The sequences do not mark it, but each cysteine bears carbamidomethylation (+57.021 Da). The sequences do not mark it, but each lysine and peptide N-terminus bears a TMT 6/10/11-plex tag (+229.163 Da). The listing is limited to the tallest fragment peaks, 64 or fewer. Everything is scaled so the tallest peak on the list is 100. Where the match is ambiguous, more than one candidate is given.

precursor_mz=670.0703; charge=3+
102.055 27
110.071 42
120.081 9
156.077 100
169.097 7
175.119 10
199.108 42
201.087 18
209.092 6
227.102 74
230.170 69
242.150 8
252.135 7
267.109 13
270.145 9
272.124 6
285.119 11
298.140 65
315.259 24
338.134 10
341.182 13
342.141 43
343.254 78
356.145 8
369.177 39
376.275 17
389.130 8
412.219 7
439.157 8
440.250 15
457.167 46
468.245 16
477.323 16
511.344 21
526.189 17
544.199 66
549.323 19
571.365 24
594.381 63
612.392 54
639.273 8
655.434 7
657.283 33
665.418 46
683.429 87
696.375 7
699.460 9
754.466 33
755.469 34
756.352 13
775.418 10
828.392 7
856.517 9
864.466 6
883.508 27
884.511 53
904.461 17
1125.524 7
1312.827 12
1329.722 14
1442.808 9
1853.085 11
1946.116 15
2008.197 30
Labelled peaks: -
Potential peptides: none found

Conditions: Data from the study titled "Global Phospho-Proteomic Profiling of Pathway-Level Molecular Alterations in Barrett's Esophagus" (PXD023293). Species: Homo sapiens. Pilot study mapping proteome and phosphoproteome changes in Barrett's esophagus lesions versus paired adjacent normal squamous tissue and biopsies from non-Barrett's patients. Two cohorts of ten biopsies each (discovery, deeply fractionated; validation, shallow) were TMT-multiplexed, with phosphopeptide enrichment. The sample: material: esophageal biopsy; multiplexed: Barrett's esophagus, paired adjacent normal and non-Barrett's control biopsies. Proteolysis: trypsin. Spectra from Q Exactive HF-X. Note that fragments of known charge are reported as if singly charged.